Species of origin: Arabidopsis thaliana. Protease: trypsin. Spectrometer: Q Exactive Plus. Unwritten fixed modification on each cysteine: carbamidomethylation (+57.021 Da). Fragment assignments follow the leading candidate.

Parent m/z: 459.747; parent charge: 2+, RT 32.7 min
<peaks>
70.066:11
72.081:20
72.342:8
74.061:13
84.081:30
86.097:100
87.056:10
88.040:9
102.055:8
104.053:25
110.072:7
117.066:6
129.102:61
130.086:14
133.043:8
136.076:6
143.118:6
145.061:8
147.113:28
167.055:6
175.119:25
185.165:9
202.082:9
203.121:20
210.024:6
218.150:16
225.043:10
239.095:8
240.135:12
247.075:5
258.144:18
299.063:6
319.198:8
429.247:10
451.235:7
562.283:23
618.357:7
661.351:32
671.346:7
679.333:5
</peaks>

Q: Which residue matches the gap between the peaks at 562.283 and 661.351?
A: Subtraction gives 99.068, which matches the residue mass of valine (V) (99.068).

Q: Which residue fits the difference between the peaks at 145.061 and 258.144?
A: The peaks are 113.083 apart, matching leucine or isoleucine (L/I) with residue mass 113.084.

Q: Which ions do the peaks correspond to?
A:
147.11	y1 +K
218.15	y2 +A
319.20	y3 +T
562.28	y5 +NE
661.35	y6 +V
145.06	b2 +SG
258.14	b3 +L
129.10	y1-H2O
130.09	y1-NH3
240.14	b3-H2O
117.07	a2
451.24	prec-NH3++
72.08	imm. V
74.06	imm. T
84.08	imm. K-NH3
86.10	imm. L/I
87.06	imm. N
102.06	imm. E

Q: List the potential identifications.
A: SGLVNETAK - 0.99

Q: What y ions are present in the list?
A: y1, y2, y3, y5 and y6.

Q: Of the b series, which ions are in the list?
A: b2 and b3.